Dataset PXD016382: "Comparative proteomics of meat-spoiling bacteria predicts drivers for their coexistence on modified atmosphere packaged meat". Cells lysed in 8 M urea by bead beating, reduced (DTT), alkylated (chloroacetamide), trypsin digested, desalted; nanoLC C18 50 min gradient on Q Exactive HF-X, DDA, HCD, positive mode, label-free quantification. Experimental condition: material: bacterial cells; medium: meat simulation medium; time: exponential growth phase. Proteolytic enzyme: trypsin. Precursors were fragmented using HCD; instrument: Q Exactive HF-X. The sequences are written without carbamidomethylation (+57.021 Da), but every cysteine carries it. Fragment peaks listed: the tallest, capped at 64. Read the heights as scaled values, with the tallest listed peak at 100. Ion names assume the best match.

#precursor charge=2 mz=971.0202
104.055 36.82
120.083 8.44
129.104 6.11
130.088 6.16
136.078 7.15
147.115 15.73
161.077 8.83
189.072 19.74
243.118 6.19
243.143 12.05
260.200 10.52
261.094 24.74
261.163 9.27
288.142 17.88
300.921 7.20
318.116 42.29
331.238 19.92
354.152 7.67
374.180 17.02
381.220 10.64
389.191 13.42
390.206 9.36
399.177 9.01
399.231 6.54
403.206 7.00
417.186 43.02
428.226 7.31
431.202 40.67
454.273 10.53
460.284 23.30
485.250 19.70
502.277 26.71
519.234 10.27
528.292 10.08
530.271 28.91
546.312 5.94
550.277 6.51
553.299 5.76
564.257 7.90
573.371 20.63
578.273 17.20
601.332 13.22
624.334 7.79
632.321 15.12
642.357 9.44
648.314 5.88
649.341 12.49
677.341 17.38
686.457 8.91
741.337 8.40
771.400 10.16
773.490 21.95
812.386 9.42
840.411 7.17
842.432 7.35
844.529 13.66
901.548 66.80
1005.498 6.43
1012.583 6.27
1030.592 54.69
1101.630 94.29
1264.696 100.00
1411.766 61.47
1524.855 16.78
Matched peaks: y1 (147.115), y2 (260.200), y3 (331.238), y4 (460.284), y5 (573.371), y6 (686.457), y7 (773.490), y8 (844.529), y9 (901.548), y10 (1030.592), y11 (1101.630), y12 (1264.696), y13 (1411.766), y14 (1524.855), b3 (288.142), b4 (417.186), b5 (530.271), b6 (677.341), b7 (840.411), y1-NH3 (130.088), y10-H2O (1012.583), y12-NH3++ (624.334), b4-H2O (399.177), a2 (129.104), a4 (389.191), a5 (502.277), internal-GM-CO (161.077), internal-GM (189.072), internal-ME (261.094), internal-LF (261.163), internal-GME (318.116), internal-MEL (374.180), internal-ELF (390.206), internal-GMEL (431.202), imm(M) (104.055), imm(F) (120.083), imm(Y) (136.078)
Possible sequences: {"VGMELFYAEGASLLEAIK": 0.99}
Modified residues: none
Calculated mass: 1939.9965 Da
Error: +15.1 ppm
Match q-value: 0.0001
Source protein: Orotidine 5'-phosphate decarboxylase (pyrF, A0A2X0SGG8)
Organism: Brochothrix thermosphacta
Neutral mass: 1940.026 Da
Order not fixed by the main ion series: V1-M3